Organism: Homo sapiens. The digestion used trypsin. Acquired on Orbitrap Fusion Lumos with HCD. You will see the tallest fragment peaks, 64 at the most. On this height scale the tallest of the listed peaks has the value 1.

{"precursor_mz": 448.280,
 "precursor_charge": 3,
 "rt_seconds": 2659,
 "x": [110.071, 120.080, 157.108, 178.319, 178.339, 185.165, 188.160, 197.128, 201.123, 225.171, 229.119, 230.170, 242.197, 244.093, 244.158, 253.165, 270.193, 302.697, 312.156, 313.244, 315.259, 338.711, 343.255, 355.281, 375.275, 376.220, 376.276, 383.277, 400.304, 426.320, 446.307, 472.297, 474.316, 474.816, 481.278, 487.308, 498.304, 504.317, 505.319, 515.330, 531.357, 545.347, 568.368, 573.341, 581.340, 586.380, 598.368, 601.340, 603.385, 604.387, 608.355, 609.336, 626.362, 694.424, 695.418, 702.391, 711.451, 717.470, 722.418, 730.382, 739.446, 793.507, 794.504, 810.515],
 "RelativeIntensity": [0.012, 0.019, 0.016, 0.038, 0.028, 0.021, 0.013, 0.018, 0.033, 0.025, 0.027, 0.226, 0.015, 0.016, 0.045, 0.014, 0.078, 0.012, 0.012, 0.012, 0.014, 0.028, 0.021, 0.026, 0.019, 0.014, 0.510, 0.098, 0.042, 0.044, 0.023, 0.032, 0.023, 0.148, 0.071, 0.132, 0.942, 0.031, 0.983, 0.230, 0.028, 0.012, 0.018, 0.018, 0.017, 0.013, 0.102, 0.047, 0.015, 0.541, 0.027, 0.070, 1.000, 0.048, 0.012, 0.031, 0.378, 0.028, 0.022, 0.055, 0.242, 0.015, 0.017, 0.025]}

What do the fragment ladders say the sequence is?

The neutral mass is 1341.818 Da for the 3+ precursor at m/z 448.280.

From a start of water plus a proton (19.018), the y ions read from the C-terminal end:
y1 376.276: +357.258 = K(+229.16)
y2 505.319: +129.043 = E
y3 604.387: +99.068 = V
y4 717.470: +113.083 = L/I
Spacing between the final y ion and MH+: 625.36 = unidentified residues

b series, read from the N-terminus, starting from a proton (1.007):
b2 270.193: +269.186 = perhaps L/I + R (order unknown)
b3 383.277: +113.084 = L/I
b4 498.304: +115.027 = D
b5 626.362: +128.058 = Q
b6 739.446: +113.084 = L/I
Mass difference, last b ion to MH+ minus H2O: 585.37 = unidentified residues

That gives {269.186}LDQLVEK[+229.1629]; these steps do not settle the rest. Leu and Ile weigh the same, so both are written L.

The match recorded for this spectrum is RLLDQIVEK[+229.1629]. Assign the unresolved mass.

269.186 Da is RL, whose residues add up to 269.185.
The whole peptide comes to 1341.818 Da, against 1341.818 measured.

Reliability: 99%
What each peak is:
int(LD-CO): 201.123
int(LD): 229.119
intact tag: 230.170
a2: 242.197
int(DQ): 244.093
y2-H2O^2: 244.158
y2^2: 253.165
b2: 270.193
y3^2: 302.697
a3: 355.281
y1: 376.276
b3: 383.277
b4-NH3: 481.278
y2-H2O: 487.308
b4: 498.304
y2: 505.319
y3-H2O: 586.380
a5: 598.368
y3: 604.387
b5-H2O: 608.355
b5-NH3: 609.336
b5: 626.362
a6: 711.451
y4: 717.470
b6-NH3: 722.418
b6: 739.446